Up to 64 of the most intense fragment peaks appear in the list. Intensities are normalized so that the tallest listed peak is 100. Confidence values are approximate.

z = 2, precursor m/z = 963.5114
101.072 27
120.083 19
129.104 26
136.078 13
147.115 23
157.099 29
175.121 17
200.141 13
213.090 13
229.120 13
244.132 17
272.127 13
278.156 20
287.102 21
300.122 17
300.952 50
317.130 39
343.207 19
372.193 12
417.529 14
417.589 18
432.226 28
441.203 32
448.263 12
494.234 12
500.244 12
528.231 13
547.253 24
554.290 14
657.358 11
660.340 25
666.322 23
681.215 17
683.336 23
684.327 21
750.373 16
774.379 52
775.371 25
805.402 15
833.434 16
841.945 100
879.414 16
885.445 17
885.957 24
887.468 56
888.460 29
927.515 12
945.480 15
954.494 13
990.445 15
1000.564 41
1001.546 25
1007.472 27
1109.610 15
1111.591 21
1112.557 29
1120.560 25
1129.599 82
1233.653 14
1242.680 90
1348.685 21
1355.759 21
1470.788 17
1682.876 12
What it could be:
* GVSPDN[Deamidated]LIELLNLDQER - 0.99
Molecular formula: C82H136N22O31 | Calculated mass: 1924.9742 Da | Mass error: +17.7 ppm | Share of listed intensity explained: 58% | Bonds covered: 13 of 16 | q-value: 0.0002
Peak labels:
- Q immonium, 101.07
- a2, 129.10
- b2, 157.10
- y1, 175.12
- internal PD, 213.09
- internal N[Deamidated]L, 229.12
- b3, 244.13
- internal SPD, 300.12
- y3, 432.23
- internal PDN[Deamidated]L, 441.20
- y4, 547.25
- internal PDN[Deamidated]LI, 554.29
- y5, 660.34
- b7-18, 666.32
- internal PDN[Deamidated]LIE, 683.34
- b7, 684.33
- y6, 774.38
- y14-17^2, 833.43
- y14^2, 841.95
- y7, 887.47
- prec-18^2, 954.49
- y8, 1000.56
- y9-18, 1111.59
- y9-17, 1112.56
- y9, 1129.60
- y10, 1242.68
- y11, 1355.76
- y12, 1470.79
- y14, 1682.88

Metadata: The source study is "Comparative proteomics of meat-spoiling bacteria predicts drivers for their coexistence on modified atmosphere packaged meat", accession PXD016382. Sample details: material: bacterial cells; medium: meat simulation medium; time: exponential growth phase. Enzymatic digestion was performed using trypsin. Mass spectrometer: Q Exactive HF-X. Fragmentation method: HCD.